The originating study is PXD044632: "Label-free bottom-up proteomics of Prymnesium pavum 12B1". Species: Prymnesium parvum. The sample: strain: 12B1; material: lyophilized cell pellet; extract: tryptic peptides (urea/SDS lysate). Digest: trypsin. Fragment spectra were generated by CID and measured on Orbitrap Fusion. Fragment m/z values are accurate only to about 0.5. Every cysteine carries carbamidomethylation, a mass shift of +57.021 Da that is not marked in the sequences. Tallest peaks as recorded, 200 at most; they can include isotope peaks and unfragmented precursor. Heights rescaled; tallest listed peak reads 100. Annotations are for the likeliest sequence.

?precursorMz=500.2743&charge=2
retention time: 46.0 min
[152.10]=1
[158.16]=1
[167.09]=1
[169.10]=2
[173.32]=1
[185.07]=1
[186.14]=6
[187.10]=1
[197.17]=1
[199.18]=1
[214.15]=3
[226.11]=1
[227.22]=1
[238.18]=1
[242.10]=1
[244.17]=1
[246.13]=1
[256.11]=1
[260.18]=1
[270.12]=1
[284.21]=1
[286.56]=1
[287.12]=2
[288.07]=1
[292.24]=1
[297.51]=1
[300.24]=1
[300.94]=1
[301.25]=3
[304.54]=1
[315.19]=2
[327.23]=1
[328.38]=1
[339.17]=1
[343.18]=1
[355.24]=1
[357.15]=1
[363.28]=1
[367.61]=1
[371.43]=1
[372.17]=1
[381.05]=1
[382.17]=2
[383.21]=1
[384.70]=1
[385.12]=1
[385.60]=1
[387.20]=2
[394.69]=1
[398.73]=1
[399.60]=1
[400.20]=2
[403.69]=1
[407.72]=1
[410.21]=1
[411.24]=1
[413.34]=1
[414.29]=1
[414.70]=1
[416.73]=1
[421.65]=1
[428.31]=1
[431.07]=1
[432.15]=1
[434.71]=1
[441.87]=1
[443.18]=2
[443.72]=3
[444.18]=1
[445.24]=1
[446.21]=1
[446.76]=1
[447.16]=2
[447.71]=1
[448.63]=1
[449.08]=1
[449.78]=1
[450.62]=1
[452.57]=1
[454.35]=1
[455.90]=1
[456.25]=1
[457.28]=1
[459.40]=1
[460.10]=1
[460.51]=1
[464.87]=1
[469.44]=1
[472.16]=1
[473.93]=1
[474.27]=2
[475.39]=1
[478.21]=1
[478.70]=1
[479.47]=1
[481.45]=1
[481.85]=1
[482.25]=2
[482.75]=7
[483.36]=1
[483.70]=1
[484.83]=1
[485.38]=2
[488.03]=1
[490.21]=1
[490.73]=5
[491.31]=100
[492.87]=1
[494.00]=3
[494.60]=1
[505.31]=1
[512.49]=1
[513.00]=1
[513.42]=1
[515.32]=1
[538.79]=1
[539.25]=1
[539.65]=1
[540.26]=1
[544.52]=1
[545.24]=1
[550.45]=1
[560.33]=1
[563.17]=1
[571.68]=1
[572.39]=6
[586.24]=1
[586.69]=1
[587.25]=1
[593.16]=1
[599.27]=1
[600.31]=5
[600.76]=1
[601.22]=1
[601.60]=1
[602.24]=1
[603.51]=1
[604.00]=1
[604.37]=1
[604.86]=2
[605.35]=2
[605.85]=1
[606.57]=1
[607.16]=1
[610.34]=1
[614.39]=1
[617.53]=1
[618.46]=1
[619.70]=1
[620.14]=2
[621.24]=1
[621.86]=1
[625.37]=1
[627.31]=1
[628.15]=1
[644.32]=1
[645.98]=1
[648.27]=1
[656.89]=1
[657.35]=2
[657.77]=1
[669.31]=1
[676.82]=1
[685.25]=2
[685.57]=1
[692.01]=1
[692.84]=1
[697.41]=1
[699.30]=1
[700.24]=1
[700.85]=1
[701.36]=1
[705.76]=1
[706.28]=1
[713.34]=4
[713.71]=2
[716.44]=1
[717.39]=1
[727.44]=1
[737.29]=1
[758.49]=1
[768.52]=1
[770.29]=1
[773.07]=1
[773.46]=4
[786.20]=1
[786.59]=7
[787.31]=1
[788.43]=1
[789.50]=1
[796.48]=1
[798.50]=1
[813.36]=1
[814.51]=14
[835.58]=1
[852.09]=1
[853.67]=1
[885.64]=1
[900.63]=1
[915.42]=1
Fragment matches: 491.31: p-H2O++, 814.51: y8, 186.14: b2, 713.34: y7, 301.25: y3, 169.10: b2-NH3, 287.12: b3, 485.38: y5
Match: GQTIDLAGPK, high
Formula: C43H74N12O15; Mass error: -5.6 ppm; Explained intensity: 45%; Backbone bonds with an ion: 4 of 9; Protein: NAD-dependent epimerase/dehydratase domain-containing protein (AB1Y20_009383, A0AB34K4B8); Measured neutral mass: 998.534 Da; Stretches of unproven order: G1-Q2, I4-D5, L6-A7, G8-K10